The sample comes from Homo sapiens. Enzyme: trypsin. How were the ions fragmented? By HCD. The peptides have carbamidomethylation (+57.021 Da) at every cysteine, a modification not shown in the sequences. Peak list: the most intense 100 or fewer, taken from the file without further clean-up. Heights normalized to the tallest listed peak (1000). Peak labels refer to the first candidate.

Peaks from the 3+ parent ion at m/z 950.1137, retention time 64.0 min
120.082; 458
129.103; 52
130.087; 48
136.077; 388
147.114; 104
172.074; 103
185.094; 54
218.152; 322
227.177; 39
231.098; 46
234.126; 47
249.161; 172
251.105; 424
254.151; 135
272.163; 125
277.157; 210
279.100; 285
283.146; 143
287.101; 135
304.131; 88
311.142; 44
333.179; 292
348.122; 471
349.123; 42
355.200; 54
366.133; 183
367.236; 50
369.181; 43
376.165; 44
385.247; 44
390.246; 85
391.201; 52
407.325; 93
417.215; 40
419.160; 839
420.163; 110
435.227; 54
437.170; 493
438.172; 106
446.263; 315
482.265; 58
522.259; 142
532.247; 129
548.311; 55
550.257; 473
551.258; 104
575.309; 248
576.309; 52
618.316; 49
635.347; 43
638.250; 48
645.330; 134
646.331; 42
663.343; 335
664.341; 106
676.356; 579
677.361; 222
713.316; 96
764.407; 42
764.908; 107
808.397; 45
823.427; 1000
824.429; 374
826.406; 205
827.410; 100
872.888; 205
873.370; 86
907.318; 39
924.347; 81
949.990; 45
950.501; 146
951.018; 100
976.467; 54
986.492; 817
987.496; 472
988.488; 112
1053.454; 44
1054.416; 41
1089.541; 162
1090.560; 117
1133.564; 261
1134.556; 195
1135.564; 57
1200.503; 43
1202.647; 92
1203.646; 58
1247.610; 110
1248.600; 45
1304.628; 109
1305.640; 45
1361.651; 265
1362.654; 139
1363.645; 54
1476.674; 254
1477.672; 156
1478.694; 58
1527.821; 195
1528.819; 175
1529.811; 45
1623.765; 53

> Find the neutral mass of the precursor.
2847.319 Da, which is the difference m/z − 1.00728 multiplied by 3.

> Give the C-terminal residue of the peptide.
K, lysine.

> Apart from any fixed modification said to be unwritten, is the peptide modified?
No.

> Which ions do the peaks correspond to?
147.114: y(1) +K
218.152: y(2) +A
333.179: y(3) +D
446.263: y(4) +L
575.309: y(5) +E
676.356: y(6) +T
823.427: y(7) +F
986.492: y(8) +Y
1133.564: y(9) +F
1247.610: y(10) +N
1304.628: y(11) +G
1361.651: y(12) +G
1476.674: y(13) +D
279.100: b(2) +DY
366.133: b(3) +S
437.170: b(4) +A
550.257: b(5) +I
663.343: b(6) +L
826.406: b(7) +Y
129.103: y(1)-H2O
130.087: y(1)-NH3
348.122: b(3)-H2O
419.160: b(4)-H2O
532.247: b(5)-H2O
645.330: b(6)-H2O
808.397: b(7)-H2O
251.105: a(2)
522.259: a(5)
635.347: a(6)
172.074: NG internal
227.177: IL internal
231.098: TE internal
249.161: LY-CO internal
254.151: SAI-H2O internal
272.163: SAI internal
277.157: LY internal
283.146: FY-CO internal
287.101: NGD internal
311.142: FY internal
376.165: GGNF internal
385.247: SAIL internal
390.246: ILY internal
391.201: YLN internal
435.227: YSAI internal
120.082: immonium F
136.077: immonium Y
349.123: b(3)-H2O isotope
420.163: b(4)-H2O isotope
438.172: b(4) isotope
551.258: b(5) isotope
576.309: y(5) isotope
646.331: b(6)-H2O isotope
664.341: b(6) isotope
677.361: y(6) isotope
824.429: y(7) isotope
827.410: b(7) isotope
987.496: y(8) isotope
1305.640: y(11) isotope
1362.654: y(12) isotope
1363.645: y(12) 2nd isotope
1477.672: y(13) isotope

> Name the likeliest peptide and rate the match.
{"DYSAILYLNGDFDGGNFYFTELDAK": "99%"}